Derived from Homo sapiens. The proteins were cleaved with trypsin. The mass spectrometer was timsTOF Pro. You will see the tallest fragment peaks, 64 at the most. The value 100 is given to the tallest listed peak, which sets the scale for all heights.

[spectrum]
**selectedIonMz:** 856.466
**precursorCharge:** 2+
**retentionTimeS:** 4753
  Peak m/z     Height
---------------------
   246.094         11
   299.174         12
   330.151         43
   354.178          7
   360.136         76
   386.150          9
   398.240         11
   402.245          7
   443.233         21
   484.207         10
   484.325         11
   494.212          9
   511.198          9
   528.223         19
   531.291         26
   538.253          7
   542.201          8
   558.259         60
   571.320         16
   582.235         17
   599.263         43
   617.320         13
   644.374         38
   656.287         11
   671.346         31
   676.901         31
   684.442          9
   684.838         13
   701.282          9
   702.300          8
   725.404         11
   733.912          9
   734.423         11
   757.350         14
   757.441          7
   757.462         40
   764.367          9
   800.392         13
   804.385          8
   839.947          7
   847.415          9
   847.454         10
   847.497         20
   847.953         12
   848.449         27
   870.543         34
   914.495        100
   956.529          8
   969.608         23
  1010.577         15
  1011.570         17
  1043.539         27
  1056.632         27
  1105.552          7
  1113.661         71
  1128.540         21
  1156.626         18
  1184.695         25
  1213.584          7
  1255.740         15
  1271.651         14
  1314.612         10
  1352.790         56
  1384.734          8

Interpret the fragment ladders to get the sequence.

Precursor (2+) at m/z 856.466: neutral mass 1710.917 Da.

The y-ion series, read from the C-terminus, with a start of 19.018 (water plus a proton):
y? 402.245: +383.227 = an unread stretch
y? 531.291: +129.046 = E
y? 644.374: +113.083 = L/I
y? 757.462: +113.088 = L/I
y? 870.543: +113.081 = L/I
y? 969.608: +99.065 = V
y? 1056.632: +87.024 = S
y? 1113.661: +57.029 = G
y? 1184.695: +71.034 = A
y? 1255.740: +71.045 = A
y? 1352.790: +97.050 = P
Step from the last y ion to MH+: 359.13 = an unread stretch

b series, N-terminal end first, starting from the mass of a proton (1.007):
b2 246.094: +245.087 = a gap that fits A + C(+71.04), or M + N (order open)
b3 360.136: +114.042 = N
b5 528.223: +168.087 = a gap that fits A + P (order open)
b6 599.263: +71.040 = A
b7 656.287: +57.024 = G

Partial sequence: {245.087}NPAAGSVLLLE{383.227}. I and L are not distinguished.

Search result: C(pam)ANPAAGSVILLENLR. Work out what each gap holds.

The gap of 245.087 is C(pam)A, calculated 245.083.
The gap of 383.227 is NLR, calculated 383.228.
Its calculated mass is 1710.909 Da, and the precursor gives 1710.917.

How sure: secure, 99%
Explained peaks: 246.094 -> b2, 354.178 -> int(ANPA), 360.136 -> b3, 402.245 -> y3, 511.198 -> b5-NH3, 528.223 -> b5, 531.291 -> y4, 582.235 -> b6-NH3, 599.263 -> b6, 644.374 -> y5, 656.287 -> b7, 676.901 -> y13 2+, 725.404 -> y14-NH3 2+, 733.912 -> y14 2+, 757.462 -> y6, 847.454 -> p-H2O 2+, 847.953 -> p-NH3 2+, 870.543 -> y7, 969.608 -> y8, 1056.632 -> y9, 1113.661 -> y10, 1184.695 -> y11, 1255.740 -> y12, 1352.790 -> y13